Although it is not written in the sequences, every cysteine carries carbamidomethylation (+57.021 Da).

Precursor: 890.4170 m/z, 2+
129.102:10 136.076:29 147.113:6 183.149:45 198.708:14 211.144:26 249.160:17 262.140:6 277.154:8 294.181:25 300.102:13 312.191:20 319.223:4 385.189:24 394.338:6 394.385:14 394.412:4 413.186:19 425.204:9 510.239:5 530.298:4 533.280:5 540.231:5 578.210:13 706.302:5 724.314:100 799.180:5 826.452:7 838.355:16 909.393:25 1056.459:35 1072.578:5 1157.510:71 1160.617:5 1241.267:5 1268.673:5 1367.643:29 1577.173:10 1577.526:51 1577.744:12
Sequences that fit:
#1 (-17.03)-QGMLPLTFANPSDYDK | high, 99%
Mods: cyclisation to pyroglutamate on the N-terminus; Precursor mass error: +0.5 ppm; Explained intensity: 75%; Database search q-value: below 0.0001; Neutral mass: 1778.819 Da
Explained peaks: y1-H2O (129.102), Imm-Y (136.076), y1 (147.113), internal LP-CO (183.149), internal LP (211.144), y2 (262.140), internal PLT-H2O (294.181), b3 (300.102), internal PLT (312.191), a4 (385.189), b4 (413.186), y3 (425.204), b5 (510.239), internal PLTFA (530.298), y4 (540.231), internal PSDYD (578.210), y6-H2O (706.302), y6 (724.314), y7 (838.355), y8 (909.393), y9 (1056.459), y10 (1157.510), y12 (1367.643)

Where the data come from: Source species: Schistosoma mansoni. Recorded for this sample: material: esophageal fragment; time: adult, 45 days after mouse infection. Digestion was done with trypsin.